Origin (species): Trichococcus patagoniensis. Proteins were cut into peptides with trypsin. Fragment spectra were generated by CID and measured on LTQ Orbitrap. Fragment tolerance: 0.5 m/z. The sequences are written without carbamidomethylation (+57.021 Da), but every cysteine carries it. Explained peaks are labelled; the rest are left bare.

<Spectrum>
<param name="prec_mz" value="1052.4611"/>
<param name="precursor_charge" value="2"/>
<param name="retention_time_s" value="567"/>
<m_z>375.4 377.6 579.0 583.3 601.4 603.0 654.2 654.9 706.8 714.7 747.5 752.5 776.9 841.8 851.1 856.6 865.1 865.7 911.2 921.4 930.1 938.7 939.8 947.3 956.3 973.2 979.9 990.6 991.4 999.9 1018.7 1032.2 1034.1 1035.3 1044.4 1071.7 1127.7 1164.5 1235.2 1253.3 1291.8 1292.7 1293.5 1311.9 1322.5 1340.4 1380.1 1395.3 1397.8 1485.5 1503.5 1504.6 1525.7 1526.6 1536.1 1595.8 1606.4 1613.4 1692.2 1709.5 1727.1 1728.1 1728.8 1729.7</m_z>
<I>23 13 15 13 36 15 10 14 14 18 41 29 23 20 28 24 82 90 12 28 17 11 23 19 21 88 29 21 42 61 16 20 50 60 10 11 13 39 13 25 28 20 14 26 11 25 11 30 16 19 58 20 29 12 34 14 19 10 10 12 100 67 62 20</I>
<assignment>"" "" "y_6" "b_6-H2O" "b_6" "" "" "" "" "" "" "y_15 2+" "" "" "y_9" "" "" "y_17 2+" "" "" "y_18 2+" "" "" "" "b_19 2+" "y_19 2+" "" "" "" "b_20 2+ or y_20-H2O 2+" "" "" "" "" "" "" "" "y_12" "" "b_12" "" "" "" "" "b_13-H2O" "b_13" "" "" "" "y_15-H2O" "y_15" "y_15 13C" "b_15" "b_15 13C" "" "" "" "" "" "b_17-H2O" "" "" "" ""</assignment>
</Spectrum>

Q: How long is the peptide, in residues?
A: Its length is 21 residues.

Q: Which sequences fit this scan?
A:
1. SASEPEPNKPSESGQSDPSSS | 0.99

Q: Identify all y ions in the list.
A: y6, y9, y12, y15, y17, y18 and y19.